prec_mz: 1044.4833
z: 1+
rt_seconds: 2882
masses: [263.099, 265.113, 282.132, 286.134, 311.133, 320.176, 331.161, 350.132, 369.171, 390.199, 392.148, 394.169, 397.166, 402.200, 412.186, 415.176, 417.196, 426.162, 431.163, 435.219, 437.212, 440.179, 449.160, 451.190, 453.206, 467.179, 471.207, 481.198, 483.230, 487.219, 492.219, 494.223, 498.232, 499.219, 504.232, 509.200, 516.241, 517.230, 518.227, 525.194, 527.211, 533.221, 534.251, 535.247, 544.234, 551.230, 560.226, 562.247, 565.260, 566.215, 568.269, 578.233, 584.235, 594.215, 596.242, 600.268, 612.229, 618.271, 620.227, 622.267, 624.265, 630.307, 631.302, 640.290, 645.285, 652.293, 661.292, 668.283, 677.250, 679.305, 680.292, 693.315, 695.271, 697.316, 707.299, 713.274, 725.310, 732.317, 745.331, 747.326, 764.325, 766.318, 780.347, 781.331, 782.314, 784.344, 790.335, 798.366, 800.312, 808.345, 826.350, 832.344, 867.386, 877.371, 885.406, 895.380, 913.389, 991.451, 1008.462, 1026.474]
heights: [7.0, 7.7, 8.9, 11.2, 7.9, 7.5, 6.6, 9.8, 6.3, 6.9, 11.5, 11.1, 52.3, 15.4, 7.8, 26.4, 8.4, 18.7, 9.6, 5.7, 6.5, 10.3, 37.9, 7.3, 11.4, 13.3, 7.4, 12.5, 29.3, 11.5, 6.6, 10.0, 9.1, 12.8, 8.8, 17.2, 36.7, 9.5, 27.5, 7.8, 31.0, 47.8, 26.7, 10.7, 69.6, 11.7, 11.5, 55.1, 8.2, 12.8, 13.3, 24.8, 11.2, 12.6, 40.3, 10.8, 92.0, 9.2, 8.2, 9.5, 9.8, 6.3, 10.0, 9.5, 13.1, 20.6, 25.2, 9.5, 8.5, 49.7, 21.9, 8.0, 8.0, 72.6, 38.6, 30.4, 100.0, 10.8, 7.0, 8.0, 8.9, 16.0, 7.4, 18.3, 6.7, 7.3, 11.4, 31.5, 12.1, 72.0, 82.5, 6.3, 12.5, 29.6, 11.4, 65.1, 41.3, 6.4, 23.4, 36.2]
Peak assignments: 320.176 -> y3 +TSI, 483.230 -> y4 +Y, 630.307 -> y5 +F, 745.331 -> y6 +D, 415.176 -> b4, 562.247 -> b5 +F, 725.310 -> b6 +Y, 826.350 -> b7 +T, 913.389 -> b8 +S, 397.166 -> b4-H2O, 544.234 -> b5-H2O, 707.299 -> b6-H2O, 808.345 -> b7-H2O, 895.380 -> b8-H2O, 534.251 -> a5, 697.316 -> a6, 798.366 -> a7, 1026.474 -> p-H2O, 286.134 -> internal GID, 394.169 -> internal FYT-H2O, 412.186 -> internal FYT, 426.162 -> internal DFY, 499.219 -> internal FYTS, 527.211 -> internal DFYT, 535.247 -> a5 isotope
Leading candidate: EGIDFYTSI
How sure: very strong
Elemental formula: C48H69N9O17
Calculated monoisotopic mass: 1043.4811 Da
Explained intensity: 45%
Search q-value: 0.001
Observed mass: 1043.476 Da

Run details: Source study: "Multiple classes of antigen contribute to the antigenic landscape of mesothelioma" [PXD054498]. Sample species: Homo sapiens. No protease was used to prepare these peptides. Instrument used: Bruker Daltonics timsTOF series.